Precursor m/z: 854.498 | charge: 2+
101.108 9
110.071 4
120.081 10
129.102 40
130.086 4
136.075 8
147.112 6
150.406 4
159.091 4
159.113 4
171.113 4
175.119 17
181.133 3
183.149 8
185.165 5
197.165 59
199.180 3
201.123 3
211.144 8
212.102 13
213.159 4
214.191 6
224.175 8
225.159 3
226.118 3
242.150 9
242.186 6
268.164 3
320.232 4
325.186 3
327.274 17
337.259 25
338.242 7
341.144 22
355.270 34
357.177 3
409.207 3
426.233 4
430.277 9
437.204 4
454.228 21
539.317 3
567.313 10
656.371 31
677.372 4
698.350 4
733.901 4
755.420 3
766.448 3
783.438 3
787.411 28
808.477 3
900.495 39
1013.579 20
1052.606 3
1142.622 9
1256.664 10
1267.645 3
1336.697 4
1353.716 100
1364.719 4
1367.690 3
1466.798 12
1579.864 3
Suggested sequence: KILPNEIIMPAELAR (confidence 98%)
Modified residues: none; Molecular formula: C77H134N20O21S; Theoretical neutral mass: 1706.9753 Da; Explained intensity: 67%; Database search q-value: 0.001; Protein: GH15-like domain-containing protein (PCOR1329_LOCUS67523, A0ABN9WHY2); Observed mass: 1706.981 Da
Ion assignments:
y(12)	1353.72
y(8)	900.50
b(3)	355.27
y(6)	656.37
y(7)	787.41
b(3)-H2O	337.26
int(PNE)	341.14
int(LPNE)	454.23
y(9)	1013.58
a(3)	327.27
y(1)	175.12
int(PN)	212.10
y(13)	1466.80
int(PNEII)	567.31
y(11)	1256.66
a(1)	101.11
y(10)	1142.62
b(2)-H2O	224.18
int(LP-CO)	183.15
int(LP)	211.14
b(3)-NH3	338.24
b(2)	242.19
a(2)	214.19
y(13)(2+)	733.90
int(PNEIIM)	698.35
y(12)-NH3	1336.70
b(2)-NH3	225.16
int(NEI)	357.18
int(LPN)	325.19
b(9)	1052.61

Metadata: Origin (species): Prorocentrum donghaiense. Digestion enzyme: trypsin. Note that the data were acquired on Q Exactive HF with HCD fragmentation.